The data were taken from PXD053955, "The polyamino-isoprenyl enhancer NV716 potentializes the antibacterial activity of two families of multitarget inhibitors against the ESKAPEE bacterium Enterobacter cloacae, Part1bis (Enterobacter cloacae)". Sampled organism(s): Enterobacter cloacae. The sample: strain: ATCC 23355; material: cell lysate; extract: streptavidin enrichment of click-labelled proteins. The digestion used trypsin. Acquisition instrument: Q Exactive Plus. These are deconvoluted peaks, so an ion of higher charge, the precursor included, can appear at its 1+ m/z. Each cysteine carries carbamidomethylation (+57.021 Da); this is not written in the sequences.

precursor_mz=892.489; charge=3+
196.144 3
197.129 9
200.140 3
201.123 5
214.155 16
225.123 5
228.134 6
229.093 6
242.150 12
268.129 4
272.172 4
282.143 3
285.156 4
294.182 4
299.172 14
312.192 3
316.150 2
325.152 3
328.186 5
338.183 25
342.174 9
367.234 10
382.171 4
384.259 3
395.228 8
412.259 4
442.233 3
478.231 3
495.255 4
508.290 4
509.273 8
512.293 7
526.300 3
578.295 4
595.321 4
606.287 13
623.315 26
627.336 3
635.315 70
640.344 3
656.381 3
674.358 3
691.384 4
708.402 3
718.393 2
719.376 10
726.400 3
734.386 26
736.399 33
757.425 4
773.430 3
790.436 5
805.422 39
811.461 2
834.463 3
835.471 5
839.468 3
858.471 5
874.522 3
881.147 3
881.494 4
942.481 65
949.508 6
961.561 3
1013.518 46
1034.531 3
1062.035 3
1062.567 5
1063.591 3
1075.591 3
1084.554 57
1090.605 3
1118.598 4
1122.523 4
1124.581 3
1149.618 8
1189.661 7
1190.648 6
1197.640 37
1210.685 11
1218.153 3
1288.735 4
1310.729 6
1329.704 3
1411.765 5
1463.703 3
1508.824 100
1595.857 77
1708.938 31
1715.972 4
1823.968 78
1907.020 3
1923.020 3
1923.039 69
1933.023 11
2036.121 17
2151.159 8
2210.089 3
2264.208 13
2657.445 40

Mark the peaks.
int(VP) 197.129, int(LN-CO) 200.140, int(IS) 201.123, a2 214.155, b2-NH3 225.123, int(LN) 228.134, int(NN) 229.093, b2 242.150, b3-NH3 282.143, int(GLN) 285.156, int(PTL-H2O) 294.182, b3 299.172, int(PTL) 312.192, int(DIS) 316.150, int(LVD) 328.186, y2 338.183, a4 384.259, b4-NH3 395.228, b4 412.259, int(NLVD) 442.233, b5-H2O 508.290, b5-NH3 509.273, b5 526.300, b6-NH3 623.315, y5 635.315, b6 640.344, y6 734.386, b7-NH3 736.399, y7 805.422, b8-NH3 835.471, y8 942.481, b9-H2O 949.508, y9 1013.518, y20++ 1075.591, y10 1084.554, b11-H2O 1149.618, y11 1197.640, y12 1310.729, y13 1411.765, y14 1508.824, y15 1595.857, y16 1708.938, b17-H2O 1715.972, y17 1823.968, y18 1923.039, y19 2036.121, y21 2264.208

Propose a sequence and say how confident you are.
QLGLNNLVDISPTLLAAHAVPAEYR - confident

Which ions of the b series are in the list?
b2, b3, b4, b5 and b6.